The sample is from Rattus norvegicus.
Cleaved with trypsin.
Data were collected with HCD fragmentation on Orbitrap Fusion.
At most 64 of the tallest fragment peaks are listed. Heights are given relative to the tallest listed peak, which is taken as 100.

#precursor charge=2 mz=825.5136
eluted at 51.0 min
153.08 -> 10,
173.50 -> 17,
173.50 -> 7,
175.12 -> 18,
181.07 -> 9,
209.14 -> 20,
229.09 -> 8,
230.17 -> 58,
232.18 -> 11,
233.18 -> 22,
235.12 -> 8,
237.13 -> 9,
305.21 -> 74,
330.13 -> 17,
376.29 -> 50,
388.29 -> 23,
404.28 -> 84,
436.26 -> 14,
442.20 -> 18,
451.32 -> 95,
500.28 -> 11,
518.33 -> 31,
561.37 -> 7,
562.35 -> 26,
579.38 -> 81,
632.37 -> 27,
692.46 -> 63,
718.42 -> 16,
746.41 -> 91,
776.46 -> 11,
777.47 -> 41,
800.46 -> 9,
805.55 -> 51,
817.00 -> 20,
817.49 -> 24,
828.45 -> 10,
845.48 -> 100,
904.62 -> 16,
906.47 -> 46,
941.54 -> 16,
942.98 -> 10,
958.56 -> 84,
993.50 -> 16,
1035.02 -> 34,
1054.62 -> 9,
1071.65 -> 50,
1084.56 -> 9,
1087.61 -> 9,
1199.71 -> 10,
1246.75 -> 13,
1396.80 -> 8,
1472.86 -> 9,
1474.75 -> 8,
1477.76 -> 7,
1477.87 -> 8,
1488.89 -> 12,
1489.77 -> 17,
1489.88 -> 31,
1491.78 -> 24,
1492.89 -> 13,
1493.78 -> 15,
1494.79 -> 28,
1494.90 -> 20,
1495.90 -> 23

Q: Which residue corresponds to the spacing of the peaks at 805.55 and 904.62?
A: gap=99.07; residue=valine (V); residue mass=99.07

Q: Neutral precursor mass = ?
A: From (m/z − 1.00728) × 2 we get 1649.013 Da.

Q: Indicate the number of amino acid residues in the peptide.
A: A total of 9 residues.

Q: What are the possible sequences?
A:
* [TMTpro]-VNNNVLIQK[TMTpro], probability 0.99

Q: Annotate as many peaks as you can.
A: 845.48: b5, 451.32: y1, 746.41: b4, 958.56: b6, 404.28: b1, 579.38: y2, 305.21: intact tag, 692.46: y3, 805.55: y4, 376.29: a1, 1071.65: b7, 518.33: b2, 632.37: b3, 562.35: y2-NH3, 817.49: a5, 817.00: prec-NH3^2, 442.20: int(NNNV), 904.62: y5, 718.42: a4, 941.54: b6-NH3, 1246.75: y8, 828.45: b5-NH3, 1199.71: b8, 1054.62: b7-NH3, 229.09: int(NN), 561.37: y2-H2O

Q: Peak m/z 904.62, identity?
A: The peak at m/z 904.62 comes from y5, that is, the last 5 residues (VLIQK), charge 1+.